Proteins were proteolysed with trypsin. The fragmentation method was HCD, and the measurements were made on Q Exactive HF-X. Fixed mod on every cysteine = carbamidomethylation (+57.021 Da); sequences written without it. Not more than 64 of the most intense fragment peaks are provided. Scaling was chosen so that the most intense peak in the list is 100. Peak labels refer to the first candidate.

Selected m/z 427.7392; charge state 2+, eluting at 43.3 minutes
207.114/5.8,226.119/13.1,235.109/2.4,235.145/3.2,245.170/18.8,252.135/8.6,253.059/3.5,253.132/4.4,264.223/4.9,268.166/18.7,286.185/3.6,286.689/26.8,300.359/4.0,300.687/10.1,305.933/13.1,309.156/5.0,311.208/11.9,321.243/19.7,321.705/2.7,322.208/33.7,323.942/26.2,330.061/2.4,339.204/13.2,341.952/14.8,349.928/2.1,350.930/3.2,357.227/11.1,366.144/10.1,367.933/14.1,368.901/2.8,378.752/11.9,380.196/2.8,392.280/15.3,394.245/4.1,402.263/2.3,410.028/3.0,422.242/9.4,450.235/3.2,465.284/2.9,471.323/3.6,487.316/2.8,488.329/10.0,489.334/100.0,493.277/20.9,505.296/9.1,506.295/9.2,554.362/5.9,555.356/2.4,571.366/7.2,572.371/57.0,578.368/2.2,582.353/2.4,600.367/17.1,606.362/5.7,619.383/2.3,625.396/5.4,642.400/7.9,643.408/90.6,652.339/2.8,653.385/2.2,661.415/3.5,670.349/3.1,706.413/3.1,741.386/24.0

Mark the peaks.
264.223	y2+ +LK[+4.0251]
321.243	y3+ +G
392.280	y4+ +A
489.334	y5+ +P
245.170	y5++
670.349	y6+ +T[+79.9663]
741.386	y7+ +A
366.144	b3+ +LAT[+79.9663]
572.371	y6-H3PO4+
652.339	y6-H2O+
286.689	y6-H3PO4++
643.408	y7-H3PO4+
322.208	y7-H3PO4++
268.166	b3-H3PO4+
493.277	b6-H3PO4+
606.362	b7-H3PO4+
378.752	prec-H3PO4++
226.119	int PAG
253.059	int AT[+79.9663]
339.204	int PAGL

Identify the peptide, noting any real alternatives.
LAT[+79.9663]PAGLK[+4.0251]
Probability correct: 0.99

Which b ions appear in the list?
b3.